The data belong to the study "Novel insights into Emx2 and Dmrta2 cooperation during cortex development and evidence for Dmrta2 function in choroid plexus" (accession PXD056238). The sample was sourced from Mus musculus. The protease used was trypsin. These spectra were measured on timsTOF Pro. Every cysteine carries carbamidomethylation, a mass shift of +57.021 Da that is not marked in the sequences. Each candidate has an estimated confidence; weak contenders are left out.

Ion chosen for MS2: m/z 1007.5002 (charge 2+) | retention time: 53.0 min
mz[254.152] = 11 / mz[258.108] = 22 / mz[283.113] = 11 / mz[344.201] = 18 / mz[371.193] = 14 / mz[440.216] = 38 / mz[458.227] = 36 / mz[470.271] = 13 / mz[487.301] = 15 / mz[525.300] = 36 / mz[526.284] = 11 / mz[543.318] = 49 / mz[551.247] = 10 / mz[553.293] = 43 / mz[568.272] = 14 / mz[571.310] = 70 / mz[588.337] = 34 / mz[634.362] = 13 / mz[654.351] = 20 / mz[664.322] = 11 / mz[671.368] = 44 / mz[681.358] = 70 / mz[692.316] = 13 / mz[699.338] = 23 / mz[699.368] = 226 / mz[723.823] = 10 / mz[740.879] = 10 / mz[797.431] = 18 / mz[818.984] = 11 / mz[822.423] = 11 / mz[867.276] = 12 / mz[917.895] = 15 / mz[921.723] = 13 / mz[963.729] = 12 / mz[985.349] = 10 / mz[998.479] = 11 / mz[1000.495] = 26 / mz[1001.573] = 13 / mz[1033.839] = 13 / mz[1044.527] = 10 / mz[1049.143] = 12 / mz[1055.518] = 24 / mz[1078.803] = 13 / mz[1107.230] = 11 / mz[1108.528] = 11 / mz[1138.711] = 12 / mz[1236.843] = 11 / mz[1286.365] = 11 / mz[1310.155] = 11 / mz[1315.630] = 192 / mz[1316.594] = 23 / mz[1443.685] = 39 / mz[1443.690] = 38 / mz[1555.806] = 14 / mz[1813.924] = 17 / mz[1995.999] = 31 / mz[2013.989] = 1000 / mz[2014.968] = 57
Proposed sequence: AEGLSLQPYEEYFNVVR
Match probability: 99%
Modified residues: none | Chemical formula: C92H136N22O29 | Matched intensity: 73% | Cleavages seen: 10 of 16 | Species: Mus musculus | Neutral mass: 2012.986 Da
Fragment ions: [(258.11, "b3"), (371.19, "b4"), (440.22, "b5-H2O"), (458.23, "b5"), (470.27, "y4-NH3"), (487.30, "y4"), (543.32, "a6"), (553.29, "b6-H2O"), (571.31, "b6"), (634.36, "y5"), (681.36, "b7-H2O"), (699.37, "b7"), (797.43, "y6"), (1055.52, "y8"), (1315.63, "y10"), (1443.69, "y11"), (1813.92, "y15"), (2013.99, "prec")]